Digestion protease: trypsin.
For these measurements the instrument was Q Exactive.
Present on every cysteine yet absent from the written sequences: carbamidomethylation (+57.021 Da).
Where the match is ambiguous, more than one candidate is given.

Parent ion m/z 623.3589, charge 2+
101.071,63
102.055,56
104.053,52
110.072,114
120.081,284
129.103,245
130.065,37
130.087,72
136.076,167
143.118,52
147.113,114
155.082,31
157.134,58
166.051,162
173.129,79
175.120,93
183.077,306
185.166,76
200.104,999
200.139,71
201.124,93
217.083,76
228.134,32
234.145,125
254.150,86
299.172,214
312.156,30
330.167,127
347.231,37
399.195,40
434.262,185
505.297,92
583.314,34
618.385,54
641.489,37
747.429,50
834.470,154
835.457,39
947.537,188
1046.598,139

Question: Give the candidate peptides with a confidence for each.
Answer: AQVLSELASLSK (99%)

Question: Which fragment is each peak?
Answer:
- 147.113: y1
- 234.145: y2
- 347.231: y3
- 434.262: y4
- 505.297: y5
- 618.385: y6
- 747.429: y7
- 834.470: y8
- 947.537: y9
- 1046.598: y10
- 200.104: b2
- 299.172: b3
- 129.103: y1-H2O
- 130.087: y1-NH3
- 183.077: b2-NH3
- 173.129: int(LS-CO)
- 200.139: int(QV-CO)
- 201.124: int(LS)
- 217.083: int(SE)
- 228.134: int(QV)
- 312.156: int(LSE-H2O)
- 330.167: int(LSE)
- 101.071: Q immonium
- 102.055: E immonium